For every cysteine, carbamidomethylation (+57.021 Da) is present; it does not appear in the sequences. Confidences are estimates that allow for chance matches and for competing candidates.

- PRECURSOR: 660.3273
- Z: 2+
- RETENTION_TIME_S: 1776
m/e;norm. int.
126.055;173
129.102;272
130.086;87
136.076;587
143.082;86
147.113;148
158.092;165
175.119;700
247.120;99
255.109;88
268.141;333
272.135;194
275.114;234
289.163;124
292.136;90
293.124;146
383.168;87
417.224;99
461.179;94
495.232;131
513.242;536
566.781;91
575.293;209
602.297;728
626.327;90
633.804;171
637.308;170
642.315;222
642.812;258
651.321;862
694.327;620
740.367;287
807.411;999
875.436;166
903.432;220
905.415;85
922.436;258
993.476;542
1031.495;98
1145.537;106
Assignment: [Acetyl]-QRADLGGYQNR
Confidence: good, 90%
Also possible: -
PTMs: acetylation on the N-terminus
Formula: C54H86N20O19
Intensity explained: 70%
Bond coverage: 10 of 10
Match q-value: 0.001
Protein: Flagellin (TDE_1477, Q73MN1)
Protein's organism: Treponema denticola
Order taken from the database: none
Marked peaks:
136.076: Imm-Y
143.082: a1
158.092: y1-NH3
175.119: y1
272.135: y2-NH3
289.163: y2
417.224: y3
495.232: b4-H2O
513.242: b4
566.781: y10-NH3 2+
575.293: y10 2+
626.327: b5
637.308: y5
651.321: p-H2O 2+
694.327: y6
740.367: b7
807.411: y7
875.436: a8
903.432: b8
905.415: y8-NH3
922.436: y8
993.476: y9
1031.495: b9
1145.537: b10

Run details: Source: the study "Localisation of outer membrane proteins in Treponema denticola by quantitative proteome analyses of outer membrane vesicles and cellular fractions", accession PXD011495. Organism of origin: Treponema denticola ATCC 35405. Sample details: strain: ATCC 35405. The peptides result from digestion with trypsin. The peptide ions were fragmented by HCD; the mass spectrometer was Q Exactive.